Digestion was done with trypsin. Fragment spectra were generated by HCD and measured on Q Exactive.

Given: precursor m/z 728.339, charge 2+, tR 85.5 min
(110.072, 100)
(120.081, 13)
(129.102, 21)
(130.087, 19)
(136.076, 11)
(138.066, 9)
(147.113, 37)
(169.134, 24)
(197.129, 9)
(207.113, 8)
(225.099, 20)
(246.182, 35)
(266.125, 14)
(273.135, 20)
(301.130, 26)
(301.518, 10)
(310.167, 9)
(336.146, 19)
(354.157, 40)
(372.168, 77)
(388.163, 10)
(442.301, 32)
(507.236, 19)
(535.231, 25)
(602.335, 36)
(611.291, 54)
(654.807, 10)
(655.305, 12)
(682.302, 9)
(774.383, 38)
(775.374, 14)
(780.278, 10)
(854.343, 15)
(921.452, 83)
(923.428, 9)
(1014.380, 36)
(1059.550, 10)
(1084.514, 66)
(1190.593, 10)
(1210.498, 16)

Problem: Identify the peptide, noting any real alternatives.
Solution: FSHYFGDC[+57.0215]PVVK - 99%

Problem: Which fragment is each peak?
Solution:
immonium H 110.07
y8 921.45
b3 372.17
y9 1084.51
y10^2+ 611.29
b3-H2O 354.16
y7 774.38
y1 147.11
y5 602.34
b8 1014.38
y2 246.18
y4 442.30
internal HY 301.13
b4 535.23
internal PV-CO 169.13
y1-H2O 129.10
internal HY-CO 273.14
internal SH 225.10
a4 507.24
y1-NH3 130.09
b10 1210.50
b7 854.34
immonium F 120.08
y11^2+ M+1 655.31
immonium Y 136.08
y11^2+ 654.81
internal SHY 388.16
b5 682.30
internal PV 197.13
a2 207.11